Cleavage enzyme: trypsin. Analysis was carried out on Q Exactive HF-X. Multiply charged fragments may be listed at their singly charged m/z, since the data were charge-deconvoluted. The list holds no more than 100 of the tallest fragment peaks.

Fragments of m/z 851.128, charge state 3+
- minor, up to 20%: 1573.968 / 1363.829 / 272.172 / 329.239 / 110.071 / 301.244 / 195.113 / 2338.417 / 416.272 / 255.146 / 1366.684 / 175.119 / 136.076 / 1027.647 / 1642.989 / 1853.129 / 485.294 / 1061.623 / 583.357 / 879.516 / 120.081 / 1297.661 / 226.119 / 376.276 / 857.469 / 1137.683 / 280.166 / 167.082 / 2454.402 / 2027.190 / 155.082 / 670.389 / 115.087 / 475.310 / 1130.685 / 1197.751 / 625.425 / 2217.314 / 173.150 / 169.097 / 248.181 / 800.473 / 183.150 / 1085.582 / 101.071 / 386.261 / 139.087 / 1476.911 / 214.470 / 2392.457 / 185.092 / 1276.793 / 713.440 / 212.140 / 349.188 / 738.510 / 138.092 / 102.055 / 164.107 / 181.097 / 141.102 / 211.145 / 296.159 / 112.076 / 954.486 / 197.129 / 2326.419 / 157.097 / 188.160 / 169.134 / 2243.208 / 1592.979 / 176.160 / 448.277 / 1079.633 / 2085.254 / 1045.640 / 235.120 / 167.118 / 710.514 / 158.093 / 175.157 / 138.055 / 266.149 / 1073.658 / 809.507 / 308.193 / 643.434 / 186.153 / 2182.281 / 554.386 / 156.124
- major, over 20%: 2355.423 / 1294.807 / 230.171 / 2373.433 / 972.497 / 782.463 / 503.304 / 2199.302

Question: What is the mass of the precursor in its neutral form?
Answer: It is 2550.362 Da, since (m/z − 1.00728) × 3 gives that value.

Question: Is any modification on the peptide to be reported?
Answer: Yes. On the peptide: a TMT 6/10/11-plex tag on the N-terminus, phosphorylation on S6, phosphorylation on S9 and a TMT 6/10/11-plex tag on K13.

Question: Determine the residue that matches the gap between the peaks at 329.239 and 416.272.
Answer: The step is 87.033; serine (S) has residue mass 87.032 and matches it.

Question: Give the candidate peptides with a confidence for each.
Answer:
#1 (+229.16)-VSSPLS(+79.97)PLS(+79.97)PGIK(+229.16)SPTIPR (confidence 0.99)

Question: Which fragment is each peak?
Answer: 158.09 (y1-17) | 175.12 (y1) | 230.17 (whole tag) | 255.15 (y2-17) | 272.17 (y2) | 301.24 (a1) | 329.24 (b1) | 416.27 (b2) | 475.31 (a3) | 485.29 (b3-18) | 503.30 (b3) | 583.36 (y5) | 625.43 (internal PGIK(+229.16)) | 670.39 (y6) | 713.44 (b5) | 782.46 (b6-98) | 809.51 (internal PGIK(+229.16)SP) | 879.52 (b7-98) | 1027.65 (y7) | 1197.75 (y9) | 1276.79 (y10-18) | 1294.81 (y10) | 1363.83 (y11-98) | 1476.91 (y12-98) | 1573.97 (y13-98)

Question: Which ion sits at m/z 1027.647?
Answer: The identity of the m/z 1027.647 peak is y7: the last 7 residues (KSPTIPR), charge 1+.